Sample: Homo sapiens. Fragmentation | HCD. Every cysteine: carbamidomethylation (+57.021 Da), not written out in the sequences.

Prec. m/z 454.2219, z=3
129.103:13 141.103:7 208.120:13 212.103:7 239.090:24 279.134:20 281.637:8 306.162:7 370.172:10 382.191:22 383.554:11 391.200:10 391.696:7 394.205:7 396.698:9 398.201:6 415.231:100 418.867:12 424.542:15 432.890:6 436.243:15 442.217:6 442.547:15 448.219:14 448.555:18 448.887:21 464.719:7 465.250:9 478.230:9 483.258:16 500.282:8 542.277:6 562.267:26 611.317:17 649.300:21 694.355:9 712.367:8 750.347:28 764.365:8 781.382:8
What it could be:
#1 APNSLQTSM[Oxidation]PGNK (99%)
Elemental formula: C55H93N17O21S; Error: -1.0 ppm; Intensity explained: 63%; Bonds covered: 6 of 12; Source protein: Ameloblastin (AMBN, Q9NP70); Residues: 419-431; Protein's organism: Homo sapiens; Measured neutral mass: 1359.644 Da
Peak identities:
129.103 13 y_1-H2O
141.103 7 a_2
208.120 13 y_4++
212.103 7 internal PN
239.090 24 unknown
279.134 20 unknown
281.637 8 y_5++
306.162 7 unknown
370.172 10 b_4
382.191 22 unknown
383.554 11 unknown
391.200 10 unknown
391.696 7 unknown
394.205 7 unknown
396.698 9 unknown
398.201 6 y_4-NH3
415.231 100 y_4
418.867 12 unknown
424.542 15 unknown
432.890 6 p-CH4SO+++
436.243 15 unknown
442.217 6 unknown
442.547 15 unknown
448.219 14 p-H2O+++
448.555 18 p-H2O+++ isotope
448.887 21 p-H2O+++ 2nd isotope
464.719 7 unknown
465.250 9 b_5-H2O
478.230 9 unknown
483.258 16 b_5
500.282 8 unknown
542.277 6 unknown
562.267 26 y_5
611.317 17 b_6
649.300 21 y_6
694.355 9 b_7-H2O
712.367 8 b_7
750.347 28 y_7
764.365 8 unknown
781.382 8 b_8-H2O